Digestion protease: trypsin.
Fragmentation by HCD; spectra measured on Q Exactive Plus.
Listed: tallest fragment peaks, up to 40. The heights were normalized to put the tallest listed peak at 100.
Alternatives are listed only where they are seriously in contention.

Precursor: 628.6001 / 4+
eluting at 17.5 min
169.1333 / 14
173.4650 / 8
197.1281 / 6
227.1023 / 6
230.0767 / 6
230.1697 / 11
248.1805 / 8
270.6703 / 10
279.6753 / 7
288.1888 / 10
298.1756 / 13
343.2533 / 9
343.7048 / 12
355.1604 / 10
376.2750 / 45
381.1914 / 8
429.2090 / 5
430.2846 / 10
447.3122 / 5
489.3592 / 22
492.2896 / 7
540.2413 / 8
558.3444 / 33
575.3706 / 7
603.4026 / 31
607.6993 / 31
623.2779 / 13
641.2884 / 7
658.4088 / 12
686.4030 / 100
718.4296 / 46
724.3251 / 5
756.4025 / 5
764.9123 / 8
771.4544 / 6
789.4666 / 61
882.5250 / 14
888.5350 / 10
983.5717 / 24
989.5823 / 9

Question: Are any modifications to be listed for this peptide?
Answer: Yes. On the peptide: a TMT 6/10/11-plex tag on the N-terminus, deamidation on N16 and a TMT 6/10/11-plex tag on K19.

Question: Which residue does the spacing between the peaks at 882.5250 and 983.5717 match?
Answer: Spacing 101.0467 -> threonine (T), residue mass 101.0477.

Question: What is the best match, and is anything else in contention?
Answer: (+229.16)-ISQQPVTPEQGQTVAN(+0.98)NIK(+229.16) - 0.98

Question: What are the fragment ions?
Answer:
- b4, 686.4030
- y5, 789.4666
- y4, 718.4296
- y1, 376.2750
- b3, 558.3444
- y3, 603.4026
- b7, 983.5717
- y2, 489.3592
- int(PV-CO), 169.1333
- b6, 882.5250
- int(PVT), 298.1756
- a4, 658.4088
- intact tag, 230.1697
- int(PEQ), 355.1604
- y6, 888.5350
- b2, 430.2846
- y7, 989.5823
- b1, 343.2533
- int(PEQGQ), 540.2413
- y12++, 764.9123
- int(PEQGQT), 641.2884
- int(PE), 227.1023
- int(PV), 197.1281
- int(N(+0.98)N), 230.0767
- y12-NH3++, 756.4025